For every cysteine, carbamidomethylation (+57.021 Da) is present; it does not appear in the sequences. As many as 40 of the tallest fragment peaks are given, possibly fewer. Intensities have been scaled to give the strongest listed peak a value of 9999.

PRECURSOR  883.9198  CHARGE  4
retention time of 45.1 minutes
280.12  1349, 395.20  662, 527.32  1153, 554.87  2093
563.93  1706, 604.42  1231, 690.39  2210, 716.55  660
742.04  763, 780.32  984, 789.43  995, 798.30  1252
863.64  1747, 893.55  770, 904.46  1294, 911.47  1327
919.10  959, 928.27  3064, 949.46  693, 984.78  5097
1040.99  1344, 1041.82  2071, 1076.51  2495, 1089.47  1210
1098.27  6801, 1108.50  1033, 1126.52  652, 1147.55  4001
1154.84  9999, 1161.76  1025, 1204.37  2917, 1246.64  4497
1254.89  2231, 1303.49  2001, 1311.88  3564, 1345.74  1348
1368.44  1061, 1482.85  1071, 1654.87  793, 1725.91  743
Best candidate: CFSSGMGAINTVLNLLEAGDHVVAGDDVYGGTHR 0.99
Modifications: only the fixed ones
Chemical formula: C150H234N44O51S2
Monoisotopic mass: 3531.6511 Da
Precursor error: -0.3 ppm
Cleavages seen: 19 of 33
Precursor neutral mass: 3531.650 Da
Order taken from the database: C1-A8, N14-L15, G19-D20, G25-D26, G30-R34
Identified fragments: 527.32: y5, 690.39: y6, 789.43: y7, 904.46: y8, 1076.51: y10, 1147.55: y11, 1246.64: y12, 1345.74: y13, 1482.85: y14, 742.04: y14++, 1654.87: y16, 1725.91: y17, 863.64: y17++, 928.27: y18++, 984.78: y19++, 1098.27: y21++, 1154.84: y22++, 1204.37: y23++, 1254.89: y24++, 1311.88: y25++, 1368.44: y26++, 798.30: b8, 911.47: b9, 1126.52: b11, 563.93: b11++, 919.10: y18-H2O++, 780.32: b8-H2O, 893.55: b9-H2O, 1108.50: b11-H2O, 280.12: a2, 1089.47: y21-NH3++ or y21-H2O++

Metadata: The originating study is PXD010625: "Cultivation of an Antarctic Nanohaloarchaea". Conditions of this sample: run type: fraction series; organism: Candidatus Nanohaloarchaeum antarcticus with Halorubrum lacusprofundi (enrichment co-culture); material: cells (whole cell protein extract); extract: SDS-PAGE gel slice, in-gel trypsin digest; fraction: gel slice 52-95 kDa. The proteins underwent trypsin digestion. Spectrometer: Orbitrap Fusion Lumos. MS2 resolution: low (0.5 m/z tolerance).